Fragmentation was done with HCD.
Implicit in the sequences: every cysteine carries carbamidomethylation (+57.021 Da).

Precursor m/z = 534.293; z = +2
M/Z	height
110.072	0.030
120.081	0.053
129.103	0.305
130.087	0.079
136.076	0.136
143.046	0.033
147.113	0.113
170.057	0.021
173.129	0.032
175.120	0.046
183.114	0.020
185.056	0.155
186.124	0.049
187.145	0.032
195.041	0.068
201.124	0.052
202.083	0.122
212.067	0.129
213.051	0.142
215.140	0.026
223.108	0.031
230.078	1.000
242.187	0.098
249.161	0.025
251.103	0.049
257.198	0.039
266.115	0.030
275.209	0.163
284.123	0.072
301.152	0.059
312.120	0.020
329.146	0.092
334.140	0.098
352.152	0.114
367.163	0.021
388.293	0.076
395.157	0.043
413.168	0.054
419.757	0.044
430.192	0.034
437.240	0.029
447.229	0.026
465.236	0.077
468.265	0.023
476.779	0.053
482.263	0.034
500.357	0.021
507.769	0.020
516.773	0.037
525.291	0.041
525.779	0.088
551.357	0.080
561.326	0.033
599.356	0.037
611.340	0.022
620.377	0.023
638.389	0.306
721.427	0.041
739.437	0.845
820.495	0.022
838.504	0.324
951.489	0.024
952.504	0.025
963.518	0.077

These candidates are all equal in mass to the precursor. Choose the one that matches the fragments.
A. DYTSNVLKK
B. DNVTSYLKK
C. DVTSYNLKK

Candidate B.

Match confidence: 99%
Peak annotations:
230.078 b2
739.437 y6
838.504 y7
638.389 y5
129.103 y1-H2O
275.209 y2
213.051 b2-NH3
136.076 imm. Y
212.067 b2-H2O
202.083 a2
352.152 internal-TSY
147.113 y1
334.140 internal-TSY-H2O
242.187 internal-LK
329.146 b3
525.779 parent-NH3^2
551.357 y4
130.087 y1-NH3
465.236 internal-TSYL
388.293 y3
301.152 a3
413.168 b4-NH3
476.779 y8^2
201.124 internal-VT
251.103 internal-SY
419.757 y7^2
721.427 y6-H2O
525.291 parent-H2O^2
257.198 y2-H2O
430.192 b4
173.129 internal-VT-CO
223.108 internal-SY-CO
468.265 y8-NH3^2
620.377 y5-H2O
820.495 y7-H2O
183.114 internal-VT-H2O
312.120 b3-NH3